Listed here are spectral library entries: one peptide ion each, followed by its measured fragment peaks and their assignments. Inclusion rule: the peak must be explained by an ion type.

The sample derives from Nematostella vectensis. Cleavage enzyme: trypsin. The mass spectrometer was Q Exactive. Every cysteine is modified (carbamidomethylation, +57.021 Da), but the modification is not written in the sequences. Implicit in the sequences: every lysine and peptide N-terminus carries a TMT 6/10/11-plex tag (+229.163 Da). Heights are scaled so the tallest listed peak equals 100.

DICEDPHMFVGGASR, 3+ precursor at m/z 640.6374
Masse 102.055 Int. 5 "imm E"
Masse 110.071 Int. 74 "imm H"
Masse 111.073 Int. 3 "imm H M+1"
Masse 112.087 Int. 4 "imm R-17"
Masse 120.081 Int. 4 "imm F"
Masse 133.042 Int. 4 "imm C(cam)"
Masse 158.092 Int. 7 "y1-17"
Masse 175.118 Int. 17 "y1"
Masse 207.123 Int. 30 "int(PH-28)"
Masse 230.169 Int. 15 "tag ion"
Masse 235.118 Int. 79 "int(PH)"
Masse 241.111 Int. 4 "int(HM-28)"
Masse 245.076 Int. 3 "int(ED)"
Masse 245.123 Int. 6 "y2-17"
Masse 251.120 Int. 2 "int(MF-28)"
Masse 269.106 Int. 13 "int(HM)"
Masse 273.118 Int. 2 "int(GGAS)"
Masse 279.115 Int. 3 "int(MF)"
Masse 345.196 Int. 25 "b1"
Masse 366.158 Int. 7 "int(PHM)"
Masse 390.208 Int. 3 "y4"
Masse 405.107 Int. 3 "int(CED)"
Masse 416.173 Int. 2 "int(HMF)"
Masse 430.204 Int. 6 "y5-17"
Masse 430.285 Int. 7 "a2"
Masse 447.229 Int. 25 "y5"
Masse 458.280 Int. 14 "b2"
Masse 513.225 Int. 3 "int(PHMF)"
Masse 539.742 Int. 2 "b7-18^2"
Masse 546.298 Int. 21 "y6"
Masse 618.309 Int. 12 "b3"
Masse 693.365 Int. 61 "y7"
Masse 719.356 Int. 6 "a4"
Masse 747.352 Int. 14 "b4"
Masse 824.405 Int. 70 "y8"
Masse 834.389 Int. 2 "a5"
Masse 844.363 Int. 4 "b5-18"
Masse 862.378 Int. 100 "b5"
Masse 943.454 Int. 3 "y9-18"
Masse 959.431 Int. 7 "b6"
Masse 961.464 Int. 30 "y9"
Masse 1058.516 Int. 12 "y10"
Masse 1068.496 Int. 10 "a7"
Masse 1096.489 Int. 13 "b7"
How sure: almost certain, 99%

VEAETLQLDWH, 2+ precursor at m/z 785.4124
Masse 101.071 Int. 7 "imm Q"
Masse 110.071 Int. 79 "imm H"
Masse 156.076 Int. 100 "y1"
Masse 159.091 Int. 50 "imm W"
Masse 230.170 Int. 55 "tag ion"
Masse 324.144 Int. 6 "y2-18"
Masse 329.238 Int. 9 "b1"
Masse 342.155 Int. 19 "y2"
Masse 458.279 Int. 15 "b2"
Masse 570.262 Int. 7 "y4"
Masse 658.356 Int. 20 "b4"
Masse 759.407 Int. 43 "b5"
Masse 872.489 Int. 19 "b6"
Masse 1000.547 Int. 27 "b7"
Masse 1228.662 Int. 34 "b9"
How sure: almost certain, 99%